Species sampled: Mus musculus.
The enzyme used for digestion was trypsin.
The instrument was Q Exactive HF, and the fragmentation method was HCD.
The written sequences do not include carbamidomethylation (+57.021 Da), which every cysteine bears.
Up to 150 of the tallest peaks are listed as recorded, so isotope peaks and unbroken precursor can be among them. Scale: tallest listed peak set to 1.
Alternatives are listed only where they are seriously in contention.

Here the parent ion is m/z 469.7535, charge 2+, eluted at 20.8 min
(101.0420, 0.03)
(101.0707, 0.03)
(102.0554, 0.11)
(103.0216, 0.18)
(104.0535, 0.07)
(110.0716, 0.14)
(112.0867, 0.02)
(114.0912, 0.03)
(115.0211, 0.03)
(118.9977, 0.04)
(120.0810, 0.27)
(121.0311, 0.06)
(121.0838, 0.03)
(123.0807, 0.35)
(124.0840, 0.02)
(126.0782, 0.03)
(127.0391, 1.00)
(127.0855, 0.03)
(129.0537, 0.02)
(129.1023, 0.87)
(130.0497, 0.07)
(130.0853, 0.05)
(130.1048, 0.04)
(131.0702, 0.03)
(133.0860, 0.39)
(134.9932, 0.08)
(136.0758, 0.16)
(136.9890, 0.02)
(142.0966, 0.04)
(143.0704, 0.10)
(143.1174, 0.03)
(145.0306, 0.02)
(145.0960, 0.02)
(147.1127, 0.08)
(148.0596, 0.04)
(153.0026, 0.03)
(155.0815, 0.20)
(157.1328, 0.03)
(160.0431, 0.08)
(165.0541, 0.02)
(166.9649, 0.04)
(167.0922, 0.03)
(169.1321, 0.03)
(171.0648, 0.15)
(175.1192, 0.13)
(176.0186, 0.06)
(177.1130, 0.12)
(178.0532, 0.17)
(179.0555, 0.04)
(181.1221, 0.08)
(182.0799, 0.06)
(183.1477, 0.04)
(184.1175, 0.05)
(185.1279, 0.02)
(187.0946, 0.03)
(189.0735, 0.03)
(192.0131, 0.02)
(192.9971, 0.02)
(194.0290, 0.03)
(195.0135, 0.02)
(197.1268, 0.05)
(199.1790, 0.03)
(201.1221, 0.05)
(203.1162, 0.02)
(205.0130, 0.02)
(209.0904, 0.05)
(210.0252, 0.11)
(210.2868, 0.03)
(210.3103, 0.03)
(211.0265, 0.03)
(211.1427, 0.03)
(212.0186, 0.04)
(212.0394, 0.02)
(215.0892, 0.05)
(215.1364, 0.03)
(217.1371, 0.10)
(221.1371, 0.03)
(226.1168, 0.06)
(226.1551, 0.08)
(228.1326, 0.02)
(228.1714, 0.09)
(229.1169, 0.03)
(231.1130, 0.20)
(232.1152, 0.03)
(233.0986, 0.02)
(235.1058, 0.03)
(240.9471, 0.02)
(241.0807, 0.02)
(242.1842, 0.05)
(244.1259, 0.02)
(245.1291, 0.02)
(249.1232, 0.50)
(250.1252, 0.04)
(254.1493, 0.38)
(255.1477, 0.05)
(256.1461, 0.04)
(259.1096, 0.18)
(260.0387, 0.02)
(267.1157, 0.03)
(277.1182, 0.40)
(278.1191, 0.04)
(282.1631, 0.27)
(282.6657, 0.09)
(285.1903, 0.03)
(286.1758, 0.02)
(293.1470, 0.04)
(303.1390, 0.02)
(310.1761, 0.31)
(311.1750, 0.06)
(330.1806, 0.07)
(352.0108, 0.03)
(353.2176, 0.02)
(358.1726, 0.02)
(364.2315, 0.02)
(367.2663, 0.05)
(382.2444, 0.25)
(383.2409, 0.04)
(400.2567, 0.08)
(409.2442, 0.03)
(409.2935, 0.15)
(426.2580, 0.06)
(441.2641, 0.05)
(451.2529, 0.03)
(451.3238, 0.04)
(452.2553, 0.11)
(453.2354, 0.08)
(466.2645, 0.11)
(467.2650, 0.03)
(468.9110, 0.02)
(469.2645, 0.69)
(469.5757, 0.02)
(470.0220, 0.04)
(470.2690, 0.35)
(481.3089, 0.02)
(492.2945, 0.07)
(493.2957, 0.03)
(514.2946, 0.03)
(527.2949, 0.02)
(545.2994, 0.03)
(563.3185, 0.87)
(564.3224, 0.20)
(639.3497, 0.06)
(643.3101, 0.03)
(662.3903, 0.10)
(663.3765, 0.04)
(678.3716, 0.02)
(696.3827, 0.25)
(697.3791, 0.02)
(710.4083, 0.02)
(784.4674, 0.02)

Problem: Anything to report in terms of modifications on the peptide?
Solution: Modifications to report: none.

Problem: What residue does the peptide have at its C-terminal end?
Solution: It is tyrosine (Y).

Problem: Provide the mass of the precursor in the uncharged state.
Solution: From (m/z − 1.00728) × 2 we get 937.492 Da.

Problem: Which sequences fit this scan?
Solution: EFVPGVKY - near certain

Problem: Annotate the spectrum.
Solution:
y5 563.32
a2 249.12
b2 277.12
internal-VPG 254.15
y2 310.18
y5++ 282.16
immonium F 120.08
internal-PGVK 382.24
y5 isotope 564.32
b2-H2O 259.11
immonium Y 136.08
a1 102.06
y4 466.26
y6 662.39
y5++ isotope 282.67
y1 182.08
y2-NH3 293.15
b2 isotope 278.12
a2 isotope 250.13
internal-GVK 285.19
immonium F isotope 121.08
y3 409.24
y4 isotope 467.27
internal-VPGV 353.22
b3-H2O 358.17

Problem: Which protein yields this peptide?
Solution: Polyadenylate-binding protein-interacting protein 2 (Paip2, Q9D6V8), residues 117 to 124; number of other genes with the same peptide: 1.

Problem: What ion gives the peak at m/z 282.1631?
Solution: The identity of the m/z 282.1631 peak is y5++: the last 5 residues (PGVKY), charge 2+.

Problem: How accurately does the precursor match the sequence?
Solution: The calculated value is m/z 469.7527, and the resulting error is +1.6 ppm.

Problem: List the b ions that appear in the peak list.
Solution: b2.